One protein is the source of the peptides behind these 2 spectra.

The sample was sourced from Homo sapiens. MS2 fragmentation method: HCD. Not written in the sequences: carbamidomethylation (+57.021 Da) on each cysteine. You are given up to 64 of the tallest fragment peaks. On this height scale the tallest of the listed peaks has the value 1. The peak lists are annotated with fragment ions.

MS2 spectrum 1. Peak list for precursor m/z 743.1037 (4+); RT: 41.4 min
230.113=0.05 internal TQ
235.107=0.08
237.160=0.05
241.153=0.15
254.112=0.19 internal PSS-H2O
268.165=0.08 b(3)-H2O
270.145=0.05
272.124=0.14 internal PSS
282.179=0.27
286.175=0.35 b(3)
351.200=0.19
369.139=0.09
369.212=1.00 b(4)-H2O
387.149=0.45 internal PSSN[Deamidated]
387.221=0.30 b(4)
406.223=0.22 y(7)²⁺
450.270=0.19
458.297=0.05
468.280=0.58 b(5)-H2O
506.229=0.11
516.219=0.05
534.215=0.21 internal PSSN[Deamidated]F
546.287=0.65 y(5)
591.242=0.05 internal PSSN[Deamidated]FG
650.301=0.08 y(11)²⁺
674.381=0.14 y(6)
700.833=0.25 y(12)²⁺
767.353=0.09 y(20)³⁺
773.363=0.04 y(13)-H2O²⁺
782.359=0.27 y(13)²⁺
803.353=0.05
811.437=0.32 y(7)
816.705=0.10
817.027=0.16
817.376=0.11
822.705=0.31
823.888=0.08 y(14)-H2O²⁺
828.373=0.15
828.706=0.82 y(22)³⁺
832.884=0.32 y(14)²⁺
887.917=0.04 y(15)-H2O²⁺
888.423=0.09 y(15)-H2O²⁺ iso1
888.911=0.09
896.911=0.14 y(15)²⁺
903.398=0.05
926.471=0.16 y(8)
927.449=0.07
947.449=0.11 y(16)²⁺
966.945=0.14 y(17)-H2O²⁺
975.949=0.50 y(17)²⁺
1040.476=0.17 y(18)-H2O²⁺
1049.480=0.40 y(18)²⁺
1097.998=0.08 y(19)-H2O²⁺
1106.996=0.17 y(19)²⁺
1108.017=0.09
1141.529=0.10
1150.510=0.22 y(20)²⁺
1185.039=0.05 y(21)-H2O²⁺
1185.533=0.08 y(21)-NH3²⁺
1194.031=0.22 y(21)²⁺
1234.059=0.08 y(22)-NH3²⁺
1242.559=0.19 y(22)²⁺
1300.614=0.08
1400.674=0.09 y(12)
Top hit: SVVTVPSSN[Deamidated]FGTQTYTCNVDHKPSNTK
Confidence: very high, 99%

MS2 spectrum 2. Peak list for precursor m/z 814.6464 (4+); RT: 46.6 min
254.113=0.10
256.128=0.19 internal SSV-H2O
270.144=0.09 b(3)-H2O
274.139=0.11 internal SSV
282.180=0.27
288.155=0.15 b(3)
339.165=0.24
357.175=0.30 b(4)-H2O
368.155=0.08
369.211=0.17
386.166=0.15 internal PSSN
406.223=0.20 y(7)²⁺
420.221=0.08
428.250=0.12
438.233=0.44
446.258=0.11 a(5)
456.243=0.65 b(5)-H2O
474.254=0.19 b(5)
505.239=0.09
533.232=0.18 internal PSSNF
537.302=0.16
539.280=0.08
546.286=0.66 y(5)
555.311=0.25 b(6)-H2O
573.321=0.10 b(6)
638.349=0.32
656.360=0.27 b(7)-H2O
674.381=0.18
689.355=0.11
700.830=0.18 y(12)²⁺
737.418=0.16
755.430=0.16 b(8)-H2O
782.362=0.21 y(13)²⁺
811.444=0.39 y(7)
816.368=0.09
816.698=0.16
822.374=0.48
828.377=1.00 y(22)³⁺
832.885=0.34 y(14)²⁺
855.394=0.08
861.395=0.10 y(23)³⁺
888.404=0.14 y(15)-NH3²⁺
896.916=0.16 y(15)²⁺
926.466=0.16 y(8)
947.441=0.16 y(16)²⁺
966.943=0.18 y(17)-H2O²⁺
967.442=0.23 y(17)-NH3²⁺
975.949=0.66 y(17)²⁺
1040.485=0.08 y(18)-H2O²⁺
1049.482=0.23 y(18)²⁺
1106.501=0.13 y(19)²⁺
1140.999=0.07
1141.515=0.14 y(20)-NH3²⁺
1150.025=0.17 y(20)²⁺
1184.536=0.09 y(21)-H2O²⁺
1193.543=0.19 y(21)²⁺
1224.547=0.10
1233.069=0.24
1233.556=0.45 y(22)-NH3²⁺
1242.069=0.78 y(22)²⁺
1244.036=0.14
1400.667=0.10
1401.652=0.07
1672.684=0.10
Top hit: SLSSVVTVPSSNFGTQTYTCNVDHKPSNTK
Confidence: very high, 99%

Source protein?
Immunoglobulin heavy constant gamma 2 (IGHG2, P01859).

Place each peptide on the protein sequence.
SLSSVVTVPSSNFGTQTYTCNVDHKPSNTK (64-93), SVVTVPSSNFGTQTYTCNVDHKPSNTK (67-93).

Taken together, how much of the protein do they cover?
30 of its 395 residues (8%).